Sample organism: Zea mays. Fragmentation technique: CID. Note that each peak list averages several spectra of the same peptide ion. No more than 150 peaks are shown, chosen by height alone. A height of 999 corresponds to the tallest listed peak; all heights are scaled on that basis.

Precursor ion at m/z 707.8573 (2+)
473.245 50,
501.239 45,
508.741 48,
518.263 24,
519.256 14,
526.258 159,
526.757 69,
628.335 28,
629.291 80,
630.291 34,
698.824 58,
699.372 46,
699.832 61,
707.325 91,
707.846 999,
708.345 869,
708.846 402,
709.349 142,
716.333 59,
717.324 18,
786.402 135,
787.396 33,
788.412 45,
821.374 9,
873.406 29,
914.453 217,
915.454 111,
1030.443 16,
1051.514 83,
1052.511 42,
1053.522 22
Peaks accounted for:
628.335 → y5
699.372 → y6 +A
786.402 → y7 +S
914.453 → y8 +Q
1051.514 → y9 +H
526.258 → y9^2
501.239 → b4
629.291 → b5 +Q
716.333 → b6 +S
1030.443 → b9 +ANE
473.245 → a4
707.846 → precursor^2
526.757 → y9^2 iso1
630.291 → b5 iso1
708.345 → precursor^2 iso1
708.846 → precursor^2 iso2
709.349 → precursor^2 iso3
787.396 → y7 iso1
915.454 → y8 iso1
1052.511 → y9 iso1
1053.522 → y9 iso2
Interpretation: SYIHQSANEIPR
Probability: 0.99
Lower-ranked matches: n/a
Modified residues: none; Theoretical neutral mass: 1413.7001 Da; Share of listed intensity explained: 90%